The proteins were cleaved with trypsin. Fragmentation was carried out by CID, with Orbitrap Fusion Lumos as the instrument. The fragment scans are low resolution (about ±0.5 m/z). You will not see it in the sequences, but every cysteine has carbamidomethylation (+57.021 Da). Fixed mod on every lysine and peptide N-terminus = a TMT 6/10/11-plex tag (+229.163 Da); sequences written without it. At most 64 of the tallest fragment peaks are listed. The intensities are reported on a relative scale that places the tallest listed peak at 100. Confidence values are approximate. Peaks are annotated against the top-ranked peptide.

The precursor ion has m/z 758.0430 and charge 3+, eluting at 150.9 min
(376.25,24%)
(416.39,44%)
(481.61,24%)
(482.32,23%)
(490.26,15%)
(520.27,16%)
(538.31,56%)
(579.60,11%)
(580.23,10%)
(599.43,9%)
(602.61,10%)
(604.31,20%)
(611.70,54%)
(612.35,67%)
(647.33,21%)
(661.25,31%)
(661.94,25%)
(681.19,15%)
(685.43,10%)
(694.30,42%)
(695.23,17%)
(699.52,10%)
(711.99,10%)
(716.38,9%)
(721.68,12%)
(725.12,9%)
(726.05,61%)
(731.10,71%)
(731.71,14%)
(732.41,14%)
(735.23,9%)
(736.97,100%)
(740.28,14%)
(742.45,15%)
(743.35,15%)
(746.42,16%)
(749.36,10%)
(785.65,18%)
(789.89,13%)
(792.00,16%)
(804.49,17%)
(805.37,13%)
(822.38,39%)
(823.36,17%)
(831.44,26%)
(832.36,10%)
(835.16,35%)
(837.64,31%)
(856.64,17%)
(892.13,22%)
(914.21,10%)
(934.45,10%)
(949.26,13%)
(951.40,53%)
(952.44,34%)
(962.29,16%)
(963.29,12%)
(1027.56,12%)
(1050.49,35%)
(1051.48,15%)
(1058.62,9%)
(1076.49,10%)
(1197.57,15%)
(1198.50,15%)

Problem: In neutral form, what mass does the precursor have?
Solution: 2271.107 Da, where the mass equals 3 times (m/z − 1.00728).

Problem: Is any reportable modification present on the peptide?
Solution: Yes, it has oxidation on M8 and dioxidation on W11.

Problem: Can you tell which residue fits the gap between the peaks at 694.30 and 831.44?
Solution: For a gap of 137.14, the match is histidine (H), with residue mass 137.06.

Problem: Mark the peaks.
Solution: [(376.25, "y1"), (416.39, "b5(2+)"), (490.26, "y2"), (538.31, "b7(2+)"), (599.43, "y7(2+)"), (604.31, "y3"), (611.70, "b8(2+)"), (661.25, "b9(2+)"), (694.30, "b4"), (695.23, "b4+i"), (726.05, "b10(2+)"), (789.89, "y10(2+)"), (822.38, "y4"), (823.36, "y4+i"), (831.44, "b5"), (832.36, "b5+i"), (835.16, "b11(2+)"), (892.13, "b12(2+)"), (934.45, "y5-NH3 or a6"), (951.40, "y5"), (952.44, "y5+i"), (1050.49, "y6"), (1051.48, "y6+i"), (1197.57, "y7")]

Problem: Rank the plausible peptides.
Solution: TFTDHMLM[Oxidation]VEW[Dioxidation]NNK
Posterior probability: 0.90

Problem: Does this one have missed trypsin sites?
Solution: None.

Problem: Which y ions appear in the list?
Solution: y1, y2, y3, y4, y5, y6, y7 and y10.